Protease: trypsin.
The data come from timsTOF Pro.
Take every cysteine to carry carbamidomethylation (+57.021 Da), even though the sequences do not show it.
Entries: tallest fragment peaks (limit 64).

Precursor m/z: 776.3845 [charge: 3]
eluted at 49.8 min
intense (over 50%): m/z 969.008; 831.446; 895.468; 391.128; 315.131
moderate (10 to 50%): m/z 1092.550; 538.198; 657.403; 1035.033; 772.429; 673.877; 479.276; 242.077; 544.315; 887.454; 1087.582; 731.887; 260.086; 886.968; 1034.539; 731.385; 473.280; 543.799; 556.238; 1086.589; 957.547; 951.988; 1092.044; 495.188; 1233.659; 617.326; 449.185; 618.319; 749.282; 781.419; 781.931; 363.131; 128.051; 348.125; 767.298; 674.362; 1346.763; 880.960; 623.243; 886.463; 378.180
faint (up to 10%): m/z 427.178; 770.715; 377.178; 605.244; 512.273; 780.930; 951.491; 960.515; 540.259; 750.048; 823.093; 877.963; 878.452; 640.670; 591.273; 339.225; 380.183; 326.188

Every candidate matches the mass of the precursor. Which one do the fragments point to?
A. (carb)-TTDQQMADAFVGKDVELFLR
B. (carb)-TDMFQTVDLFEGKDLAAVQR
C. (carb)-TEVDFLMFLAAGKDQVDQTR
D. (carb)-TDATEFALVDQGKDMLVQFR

B. Matched ions (b and y): 1 for A, 23 for B, 2 for C and 3 for D.

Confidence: strong, 90%
Annotation: 473.280: y4, 544.315: y5, 657.403: y6, 772.429: y7, 957.547: y9, 479.276: y9(2+), 1086.589: y10, 543.799: y10(2+), 1233.659: y11, 617.326: y11(2+), 1346.763: y12, 673.877: y12(2+), 731.385: y13(2+), 780.930: y14(2+), 831.446: y15(2+), 895.468: y16(2+), 969.008: y17(2+), 1034.539: y18(2+), 1092.044: y19(2+), 260.086: b2, 391.128: b3, 538.198: b4, 767.298: b6, 886.463: y16-18(2+), 886.968: y16-17(2+), 242.077: b2-18, 749.282: b6-18, 363.131: a3, 770.715: precursor-17(3+), 731.887: y13(2+) M+1, 1035.033: y18(2+) M+1, 1092.550: y19(2+) M+1